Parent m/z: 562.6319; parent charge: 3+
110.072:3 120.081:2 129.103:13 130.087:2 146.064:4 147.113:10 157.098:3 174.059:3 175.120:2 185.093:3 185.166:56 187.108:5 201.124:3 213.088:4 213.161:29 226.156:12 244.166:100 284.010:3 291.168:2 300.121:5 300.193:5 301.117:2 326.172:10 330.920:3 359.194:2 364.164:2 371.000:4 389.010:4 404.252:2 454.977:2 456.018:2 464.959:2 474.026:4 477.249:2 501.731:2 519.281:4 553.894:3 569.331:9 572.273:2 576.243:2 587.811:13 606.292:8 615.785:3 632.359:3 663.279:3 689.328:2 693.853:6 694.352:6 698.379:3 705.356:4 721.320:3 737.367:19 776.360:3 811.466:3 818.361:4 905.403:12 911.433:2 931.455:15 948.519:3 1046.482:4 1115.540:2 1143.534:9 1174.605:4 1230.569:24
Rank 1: LVSPDPEHLEPIDPK [0.99]
PTMs: none
Formula: C76H120N18O25
Precursor error: +4.0 ppm
Intensity explained: 70%
Backbone bonds with an ion: 10 of 14
Protein: Nocturnin (NOCT, Q9UK39)
Protein positions: 94-108
Matched peaks: 244.166 = y2 | 185.166 = a2 | 213.161 = b2 | 737.367 = y13++ | 129.103 = y1-H2O | 587.811 = y10++ | 226.156 = y2-H2O | 326.172 = int(PID) | 147.113 = y1 | 569.331 = y5 | 606.292 = int(PEHLE) | 694.352 = y12++ isotope | 693.853 = y12++ | 187.108 = int(VS) | 300.193 = b3 | 300.121 = int(SPD) | 213.088 = int(PD) | 1174.605 = y10 | 185.093 = int(SP) | 698.379 = y6 | 811.466 = y7 | 157.098 = int(SP-CO) | 110.072 = H immonium | 948.519 = y8 | 364.164 = int(PEH) | 130.087 = y1-NH3 | 477.249 = int(PEHL) | 576.243 = int(PDPEH) | 359.194 = y3 | 689.328 = int(PDPEHL)

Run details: Sample organism: Homo sapiens. These are HCD spectra.